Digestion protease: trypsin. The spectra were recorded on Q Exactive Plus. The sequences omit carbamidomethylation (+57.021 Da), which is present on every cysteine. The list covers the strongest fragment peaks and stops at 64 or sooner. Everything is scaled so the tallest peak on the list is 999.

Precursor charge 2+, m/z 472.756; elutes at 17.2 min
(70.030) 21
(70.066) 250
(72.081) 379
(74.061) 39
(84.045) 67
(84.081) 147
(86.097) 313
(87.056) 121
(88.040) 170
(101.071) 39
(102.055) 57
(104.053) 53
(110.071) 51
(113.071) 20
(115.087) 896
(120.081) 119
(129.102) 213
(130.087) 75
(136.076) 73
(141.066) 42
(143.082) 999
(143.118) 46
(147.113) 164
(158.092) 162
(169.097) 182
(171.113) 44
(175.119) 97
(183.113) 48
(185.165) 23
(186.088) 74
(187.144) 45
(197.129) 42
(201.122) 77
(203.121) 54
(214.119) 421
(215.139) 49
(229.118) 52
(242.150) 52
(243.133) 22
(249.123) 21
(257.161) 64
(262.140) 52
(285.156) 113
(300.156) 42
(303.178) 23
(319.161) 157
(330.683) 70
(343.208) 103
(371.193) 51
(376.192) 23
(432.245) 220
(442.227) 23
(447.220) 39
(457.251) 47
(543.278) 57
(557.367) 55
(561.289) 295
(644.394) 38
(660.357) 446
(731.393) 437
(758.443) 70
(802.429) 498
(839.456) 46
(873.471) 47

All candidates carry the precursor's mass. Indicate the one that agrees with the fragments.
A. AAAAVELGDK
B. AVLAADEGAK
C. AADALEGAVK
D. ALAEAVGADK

Answer A: AAAAVELGDK.

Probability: 0.99
Marked peaks:
- 72.08: immonium V
- 84.05: immonium E-H2O
- 84.08: immonium K-NH3
- 86.10: immonium L/I
- 88.04: immonium D
- 102.06: immonium E
- 115.09: a2
- 129.10: y1-H2O
- 130.09: y1-NH3
- 143.08: b2
- 143.12: internal AV-CO
- 147.11: y1
- 171.11: internal AV
- 201.12: internal VE-CO
- 214.12: b3
- 215.14: internal EL-CO
- 229.12: internal VE
- 242.15: internal AAV
- 243.13: internal EL
- 257.16: a4
- 262.14: y2
- 285.16: b4
- 300.16: internal AVE
- 319.16: y3
- 330.68: y6++
- 371.19: internal AAVE
- 432.25: y4
- 543.28: y5-H2O
- 561.29: y5
- 660.36: y6
- 731.39: y7
- 802.43: y8
- 873.47: y9